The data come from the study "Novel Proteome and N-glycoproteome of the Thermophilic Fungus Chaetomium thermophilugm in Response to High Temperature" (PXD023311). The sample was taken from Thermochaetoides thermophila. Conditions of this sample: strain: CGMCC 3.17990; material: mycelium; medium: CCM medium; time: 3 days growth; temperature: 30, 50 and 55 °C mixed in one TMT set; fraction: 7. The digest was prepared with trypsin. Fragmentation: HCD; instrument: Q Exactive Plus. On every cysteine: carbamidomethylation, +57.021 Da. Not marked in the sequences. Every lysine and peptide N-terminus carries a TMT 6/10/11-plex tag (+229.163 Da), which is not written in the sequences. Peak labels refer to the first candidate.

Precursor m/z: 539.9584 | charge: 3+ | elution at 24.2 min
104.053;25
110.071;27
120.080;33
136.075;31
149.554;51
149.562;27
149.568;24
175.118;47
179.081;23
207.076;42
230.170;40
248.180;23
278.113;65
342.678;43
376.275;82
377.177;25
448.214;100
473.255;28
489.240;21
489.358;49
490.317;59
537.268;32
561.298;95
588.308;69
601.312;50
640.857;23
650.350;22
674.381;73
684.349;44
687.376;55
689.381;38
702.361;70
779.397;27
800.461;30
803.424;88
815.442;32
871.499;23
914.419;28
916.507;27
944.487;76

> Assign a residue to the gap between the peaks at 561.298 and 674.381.
For a gap of 113.083, the match is leucine or isoleucine (L/I), with residue mass 113.084.

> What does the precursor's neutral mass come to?
Applying (m/z − 1.00728) × 3 yields 1616.853 Da.

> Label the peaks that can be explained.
[(175.118, "y1 +R"), (377.177, "y3 +SD"), (448.214, "y4 +A"), (561.298, "y5 +L"), (674.381, "y6 +L"), (803.424, "y7 +E"), (916.507, "y8 +L"), (473.255, "b2 +DQ"), (601.312, "b3 +Q"), (702.361, "b4 +T"), (815.442, "b5 +L"), (944.487, "b6 +E"), (684.349, "b4-H2O"), (230.170, "whole tag")]

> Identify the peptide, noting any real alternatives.
DQQTLELLASDR - 99%

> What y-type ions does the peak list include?
y1, y3, y4, y5, y6, y7 and y8.

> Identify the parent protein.
C3H1-type domain-containing protein (CTHT_0062660, G0SE68, Chaetomium thermophilum), residues 1253 to 1264.

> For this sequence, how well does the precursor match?
Theoretical m/z 539.9597; mass error -2.4 ppm.

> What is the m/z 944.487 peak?
Ion: b6. m/z: 944.487. Corresponds to the first 6 residues (DQQTLE), charge 1+.